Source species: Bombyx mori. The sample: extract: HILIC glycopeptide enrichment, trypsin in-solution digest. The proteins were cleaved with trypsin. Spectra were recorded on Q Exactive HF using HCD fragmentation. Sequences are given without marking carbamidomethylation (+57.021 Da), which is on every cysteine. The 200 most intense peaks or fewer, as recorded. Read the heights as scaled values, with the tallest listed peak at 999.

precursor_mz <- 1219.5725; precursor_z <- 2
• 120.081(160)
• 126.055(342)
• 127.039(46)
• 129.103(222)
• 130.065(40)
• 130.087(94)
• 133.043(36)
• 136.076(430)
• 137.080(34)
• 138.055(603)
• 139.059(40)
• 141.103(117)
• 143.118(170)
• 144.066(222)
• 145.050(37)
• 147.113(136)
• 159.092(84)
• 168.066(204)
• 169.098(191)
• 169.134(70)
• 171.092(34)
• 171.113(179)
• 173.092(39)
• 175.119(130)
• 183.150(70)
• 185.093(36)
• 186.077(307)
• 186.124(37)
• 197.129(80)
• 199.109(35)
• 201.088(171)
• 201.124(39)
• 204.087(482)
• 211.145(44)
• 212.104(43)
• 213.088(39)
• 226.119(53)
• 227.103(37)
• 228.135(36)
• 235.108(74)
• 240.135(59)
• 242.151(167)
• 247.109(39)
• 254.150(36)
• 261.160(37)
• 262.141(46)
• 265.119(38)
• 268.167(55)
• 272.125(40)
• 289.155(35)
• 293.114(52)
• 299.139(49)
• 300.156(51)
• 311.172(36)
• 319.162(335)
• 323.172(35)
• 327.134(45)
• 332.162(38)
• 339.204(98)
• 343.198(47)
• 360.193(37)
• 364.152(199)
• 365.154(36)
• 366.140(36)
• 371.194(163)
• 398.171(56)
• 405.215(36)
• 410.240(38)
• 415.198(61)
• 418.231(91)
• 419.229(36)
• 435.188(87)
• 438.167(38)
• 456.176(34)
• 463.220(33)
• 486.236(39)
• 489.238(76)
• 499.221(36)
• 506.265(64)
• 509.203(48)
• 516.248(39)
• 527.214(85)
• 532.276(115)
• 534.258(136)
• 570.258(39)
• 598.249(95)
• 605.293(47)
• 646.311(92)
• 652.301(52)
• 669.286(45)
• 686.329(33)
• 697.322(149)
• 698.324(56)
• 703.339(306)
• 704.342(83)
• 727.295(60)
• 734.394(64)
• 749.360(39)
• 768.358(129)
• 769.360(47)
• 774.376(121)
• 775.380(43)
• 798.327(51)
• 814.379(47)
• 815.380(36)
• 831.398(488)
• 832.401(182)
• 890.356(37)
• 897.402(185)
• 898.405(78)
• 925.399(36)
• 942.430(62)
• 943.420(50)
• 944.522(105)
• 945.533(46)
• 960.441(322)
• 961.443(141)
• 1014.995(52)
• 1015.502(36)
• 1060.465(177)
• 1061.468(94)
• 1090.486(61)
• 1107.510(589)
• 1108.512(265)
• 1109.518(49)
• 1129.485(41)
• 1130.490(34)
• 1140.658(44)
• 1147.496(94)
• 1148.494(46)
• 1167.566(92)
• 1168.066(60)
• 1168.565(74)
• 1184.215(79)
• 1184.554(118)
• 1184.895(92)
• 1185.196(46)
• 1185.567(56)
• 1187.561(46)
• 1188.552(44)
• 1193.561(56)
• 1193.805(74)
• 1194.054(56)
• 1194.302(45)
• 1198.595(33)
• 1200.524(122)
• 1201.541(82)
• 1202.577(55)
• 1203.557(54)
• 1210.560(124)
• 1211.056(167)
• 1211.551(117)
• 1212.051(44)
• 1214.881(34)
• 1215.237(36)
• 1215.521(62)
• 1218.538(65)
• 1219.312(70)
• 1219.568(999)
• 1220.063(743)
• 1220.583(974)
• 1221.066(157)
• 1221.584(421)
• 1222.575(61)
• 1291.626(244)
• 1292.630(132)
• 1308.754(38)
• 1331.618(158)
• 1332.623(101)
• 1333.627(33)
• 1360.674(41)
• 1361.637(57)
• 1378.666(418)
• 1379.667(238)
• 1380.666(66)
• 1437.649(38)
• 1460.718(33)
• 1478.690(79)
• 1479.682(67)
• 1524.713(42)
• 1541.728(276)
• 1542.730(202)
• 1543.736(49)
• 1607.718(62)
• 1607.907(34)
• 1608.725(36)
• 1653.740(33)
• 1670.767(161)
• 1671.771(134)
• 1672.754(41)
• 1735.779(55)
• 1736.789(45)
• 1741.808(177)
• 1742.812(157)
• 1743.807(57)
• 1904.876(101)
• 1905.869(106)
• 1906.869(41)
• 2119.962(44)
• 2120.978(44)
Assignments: y1 (147.113), y2 (262.141), y3 (319.162), y4 (418.231), y5 (532.276), y6 (646.311), y7 (703.339), y8 (774.376), y9 (831.398), y10 (960.441), y11 (1107.510), y13 (1291.626), y14 (1378.666), y15 (1541.728), y16 (1670.767), y17 (1741.808), y18 (1904.876), b2 (171.113), b3 (242.151), b4 (371.194), b5 (534.258), b6 (697.322), b7 (768.358), b8 (897.402), b9 (1060.465), b10 (1147.496), b12 (1331.618), b13 (1478.690), b14 (1607.718), b16 (1735.779), b20 (2119.962), y1-H2O (129.103), y1-NH3 (130.087), y9-NH3 (814.379), y10-H2O (942.430), y10-NH3 (943.420), y11-NH3 (1090.486), y12-H2O (1202.577), y12-NH3 (1203.557), y14-NH3 (1361.637), y15-NH3 (1524.713), y16-NH3 (1653.740), b5-H2O (516.248), b10-H2O (1129.485), b11-H2O (1200.524), a2 (143.118), a4 (343.198), a5 (506.265), precursor-H2O^2 (1210.560), precursor^2 (1219.568), int AE-CO (173.092), int AE (201.088), int YA (235.108), int LF (261.160), int EY-CO (265.119), int VGD (272.125), int EY (293.114), int YY-CO (299.139), int VAE (300.156), int YY (327.134), int AEY (364.152), int YYA (398.171), int SALF (419.229), int EYY-H2O (438.167), int EYY (456.176), int VAEY (463.220), int AEYY (527.214), immonium F (120.081), immonium Y (136.076), immonium Y+i (137.080), int AEY+i (365.154), b6+i (698.324), y7+i (704.342), b7+i (769.360), y8+i (775.380), y9-NH3+i (815.380), y9+i (832.401), b8+i (898.405), y10+i (961.443), b9+i (1061.468), y11+i (1108.512), y11+2i (1109.518), b10-H2O+i (1130.490), b10+i (1148.494), precursor-H2O^2+i (1211.056), precursor-H2O^2+2i (1211.551), precursor-H2O^2+3i (1212.051), precursor^2+i (1220.063), y13+i (1292.630), b12+i (1332.623), b12+2i (1333.627), y14+i (1379.667), y14+2i (1380.666), b13+i (1479.682), y15+i (1542.730), y15+2i (1543.736), b14+i (1608.725), y16+i (1671.771), b16+i (1736.789), y17+i (1742.812), y17+2i (1743.807), y18+i (1905.869), y18+2i (1906.869), b20+i (2120.978)
Proposed peptide: AVAEYYAEYSALFEGAGNNVGDK
Match confidence: high
Alternatives: none close
PTMs: none; Formula: C109H156N26O38; Explained intensity: 62%; Source protein: V-type proton ATPase subunit (732966, Q1HPX1); Position in protein: 263-285; Species: Bombyx mori; Measured neutral mass: 2437.130 Da